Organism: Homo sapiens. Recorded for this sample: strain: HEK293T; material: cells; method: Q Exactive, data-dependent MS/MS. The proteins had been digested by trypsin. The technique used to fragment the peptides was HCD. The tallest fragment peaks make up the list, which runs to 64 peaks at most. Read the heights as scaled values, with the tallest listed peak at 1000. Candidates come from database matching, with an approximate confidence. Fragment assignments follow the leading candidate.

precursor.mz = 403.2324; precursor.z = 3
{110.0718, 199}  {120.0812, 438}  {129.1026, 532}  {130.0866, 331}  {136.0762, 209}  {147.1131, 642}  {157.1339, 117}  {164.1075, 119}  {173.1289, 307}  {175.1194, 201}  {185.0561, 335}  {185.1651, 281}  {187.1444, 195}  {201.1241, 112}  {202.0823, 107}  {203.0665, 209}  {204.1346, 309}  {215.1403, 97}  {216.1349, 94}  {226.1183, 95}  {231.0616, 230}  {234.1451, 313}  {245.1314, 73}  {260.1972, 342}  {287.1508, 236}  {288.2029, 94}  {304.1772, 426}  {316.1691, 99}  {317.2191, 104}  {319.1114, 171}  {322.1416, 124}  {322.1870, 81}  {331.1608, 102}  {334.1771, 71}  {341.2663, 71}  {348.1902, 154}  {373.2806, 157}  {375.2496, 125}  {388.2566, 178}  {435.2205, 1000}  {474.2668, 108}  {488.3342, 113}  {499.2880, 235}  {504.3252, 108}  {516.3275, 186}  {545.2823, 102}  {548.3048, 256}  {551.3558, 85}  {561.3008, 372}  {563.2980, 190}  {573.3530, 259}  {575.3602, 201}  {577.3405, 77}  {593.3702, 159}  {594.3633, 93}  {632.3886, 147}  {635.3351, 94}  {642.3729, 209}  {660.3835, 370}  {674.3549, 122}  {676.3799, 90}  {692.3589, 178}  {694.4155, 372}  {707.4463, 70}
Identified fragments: {"120.08": "imm F", "129.10": "y1-H2O", "130.09": "y1-NH3", "147.11": "y1", "173.13": "internal SL-CO", "201.12": "internal SL", "202.08": "internal SN", "216.13": "y2-H2O", "234.15": "y2", "287.15": "b2-NH3", "304.18": "b2", "331.16": "y3-NH3", "348.19": "y3", "375.25": "a3", "435.22": "y4", "488.33": "a4", "516.33": "b4", "548.30": "y5", "573.35": "b5", "632.39": "a6", "635.34": "y6", "642.37": "b6-H2O", "660.38": "b6", "692.36": "y7"}
Interpretation: FRVIGSLSNSK, 99%
Modifications: none
Elemental formula: C53H90N16O16
Explained intensity: 51%
Bonds covered: 8 of 10
Protein: Endothelin-converting enzyme 1 (ECE1, P42892)
Protein positions: 737-747
Taxon: Homo sapiens
Neutral mass: 1206.675 Da
Order not shown by the fragments: F1-R2, V3-I4